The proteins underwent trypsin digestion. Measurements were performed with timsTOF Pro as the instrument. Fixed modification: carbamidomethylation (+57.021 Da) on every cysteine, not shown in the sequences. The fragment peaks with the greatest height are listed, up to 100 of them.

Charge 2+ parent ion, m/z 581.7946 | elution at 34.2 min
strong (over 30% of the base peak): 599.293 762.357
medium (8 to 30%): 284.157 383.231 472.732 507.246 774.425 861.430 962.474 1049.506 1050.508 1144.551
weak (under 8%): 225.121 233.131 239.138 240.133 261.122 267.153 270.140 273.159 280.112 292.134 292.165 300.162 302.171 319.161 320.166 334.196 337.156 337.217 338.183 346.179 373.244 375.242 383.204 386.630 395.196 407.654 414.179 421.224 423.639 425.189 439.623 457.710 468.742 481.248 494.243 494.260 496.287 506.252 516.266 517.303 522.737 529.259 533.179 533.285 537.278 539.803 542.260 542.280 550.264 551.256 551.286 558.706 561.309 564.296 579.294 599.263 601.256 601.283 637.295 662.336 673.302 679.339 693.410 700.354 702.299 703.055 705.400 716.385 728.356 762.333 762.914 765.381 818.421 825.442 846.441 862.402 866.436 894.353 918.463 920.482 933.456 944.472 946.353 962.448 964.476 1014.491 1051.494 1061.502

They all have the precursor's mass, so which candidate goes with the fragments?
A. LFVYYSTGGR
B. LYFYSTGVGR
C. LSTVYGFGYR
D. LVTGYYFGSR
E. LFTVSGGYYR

C, which is LSTVYGFGYR.

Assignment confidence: secure, 99%
Peaks accounted for: 762.36 = y6; 599.29 = y5; 861.43 = y7; 472.73 = y8-H2O^2; 284.16 = b3-H2O; 962.47 = y8; 383.23 = b4-H2O; 1050.51 = y9 13C; 1049.51 = y9; 338.18 = y2; 302.17 = b3; 944.47 = y8-H2O